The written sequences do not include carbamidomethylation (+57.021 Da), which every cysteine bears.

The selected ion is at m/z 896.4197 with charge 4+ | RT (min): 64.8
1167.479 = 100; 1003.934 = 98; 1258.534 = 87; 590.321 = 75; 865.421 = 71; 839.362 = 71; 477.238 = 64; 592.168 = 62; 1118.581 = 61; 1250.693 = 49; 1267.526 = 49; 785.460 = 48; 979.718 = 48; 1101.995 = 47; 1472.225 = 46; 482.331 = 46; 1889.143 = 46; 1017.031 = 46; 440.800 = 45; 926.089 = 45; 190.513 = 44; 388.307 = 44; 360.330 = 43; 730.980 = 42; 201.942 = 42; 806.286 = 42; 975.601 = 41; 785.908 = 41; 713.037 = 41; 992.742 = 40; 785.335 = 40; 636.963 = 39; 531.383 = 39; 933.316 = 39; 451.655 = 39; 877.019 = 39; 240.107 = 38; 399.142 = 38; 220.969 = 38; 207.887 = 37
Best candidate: KKEDPISWMEGTMEDQTPDDISLASTSLSTNR
Posterior probability: 0.60
Fragment ions: {"477.238": "y4", "590.321": "y5", "865.421": "y8", "1003.934": "b17++", "1118.581": "y11-H2O", "1167.479": "b20++", "1258.534": "b22-H2O++", "1267.526": "b22++"}

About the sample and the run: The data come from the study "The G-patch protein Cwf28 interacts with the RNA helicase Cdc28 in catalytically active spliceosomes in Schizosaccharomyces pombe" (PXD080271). The sample was sourced from Schizosaccharomyces pombe. Sample details: strain: h- cwf28-TAP::KanMX4; genotype: Cwf28 C-terminally TAP-tagged; material: tandem affinity purification eluate from cells; treatment: bait: Cwf28-TAP; medium: YE + 5S, 32 °C; extract: tandem affinity purification, tryptic digest. Digestion: trypsin. Run on LTQ Orbitrap Elite, fragmented with HCD.